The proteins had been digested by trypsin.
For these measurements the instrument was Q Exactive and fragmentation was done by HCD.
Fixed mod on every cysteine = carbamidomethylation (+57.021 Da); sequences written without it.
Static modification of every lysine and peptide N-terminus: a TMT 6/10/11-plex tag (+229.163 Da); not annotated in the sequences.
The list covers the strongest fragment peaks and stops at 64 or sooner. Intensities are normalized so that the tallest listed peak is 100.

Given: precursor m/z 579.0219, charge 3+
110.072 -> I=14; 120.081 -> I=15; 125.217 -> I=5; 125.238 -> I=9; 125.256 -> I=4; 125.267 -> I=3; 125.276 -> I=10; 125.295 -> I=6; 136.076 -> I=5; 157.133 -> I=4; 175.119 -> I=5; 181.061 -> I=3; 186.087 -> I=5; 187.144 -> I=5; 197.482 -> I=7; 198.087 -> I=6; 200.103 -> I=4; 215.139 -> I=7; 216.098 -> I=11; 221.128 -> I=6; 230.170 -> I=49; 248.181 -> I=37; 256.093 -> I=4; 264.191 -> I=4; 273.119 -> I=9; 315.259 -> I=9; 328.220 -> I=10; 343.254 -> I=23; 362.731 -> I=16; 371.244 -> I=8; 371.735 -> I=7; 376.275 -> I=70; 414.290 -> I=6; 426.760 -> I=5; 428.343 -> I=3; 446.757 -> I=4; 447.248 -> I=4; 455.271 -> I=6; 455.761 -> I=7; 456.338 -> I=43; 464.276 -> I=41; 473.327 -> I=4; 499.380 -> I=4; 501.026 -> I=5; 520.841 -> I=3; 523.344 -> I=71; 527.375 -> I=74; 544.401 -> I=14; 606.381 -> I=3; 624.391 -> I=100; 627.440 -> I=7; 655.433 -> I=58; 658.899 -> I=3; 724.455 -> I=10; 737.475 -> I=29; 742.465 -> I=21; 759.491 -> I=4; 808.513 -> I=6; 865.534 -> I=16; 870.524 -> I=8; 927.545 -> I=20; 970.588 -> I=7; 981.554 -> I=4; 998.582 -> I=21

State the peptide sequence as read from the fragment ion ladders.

With a charge of 3+, the precursor at m/z 579.0219 amounts to 1734.044 Da as a neutral molecule.

Stepping through the y ions from the C-terminus, beginning from water plus a proton (19.018):
y1 376.275: +357.257 = K(+229.16)
y2 523.344: +147.069 = F
y3 624.391: +101.047 = T
y4 737.475: +113.084 = L/I
y5 808.513: +71.038 = A
y6 865.534: +57.021 = G
From the end of the y ladder to the whole peptide (MH+): 869.52 = an unread stretch

b fragments, read from the N-terminus, starting with one proton (1.007):
b1 343.254: +342.247 = L/I with the terminal +229.16
b2 456.338: +113.084 = L/I
b3 527.375: +71.037 = A
b4 655.433: +128.058 = Q
b5 742.465: +87.032 = S
b6 870.524: +128.059 = Q
b7 927.545: +57.021 = G
b8 998.582: +71.037 = A

The peptide matched here is ILAQSQGAITFK; its mass is calculated as 1734.045 Da. Caveat: nothing in these steps tells L from I.

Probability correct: 99%
Matched peaks: {"376.275": "y1 +K", "523.344": "y2 +F", "624.391": "y3 +T", "737.475": "y4 +I", "808.513": "y5 +A", "865.534": "y6 +G", "343.254": "b1 +I", "456.338": "b2 +L", "527.375": "b3 +A", "655.433": "b4 +Q", "742.465": "b5 +S", "870.524": "b6 +Q", "927.545": "b7 +G", "998.582": "b8 +A", "606.381": "y3-H2O", "724.455": "b5-H2O", "981.554": "b8-NH3", "315.259": "a1", "428.343": "a2", "499.380": "a3", "627.440": "a4", "970.588": "a8", "186.087": "internal QG", "187.144": "internal IT-CO", "198.087": "internal QS-H2O", "200.103": "internal AQ", "215.139": "internal IT", "216.098": "internal QS", "273.119": "internal SQG", "120.081": "immonium F", "230.170": "intact tag"}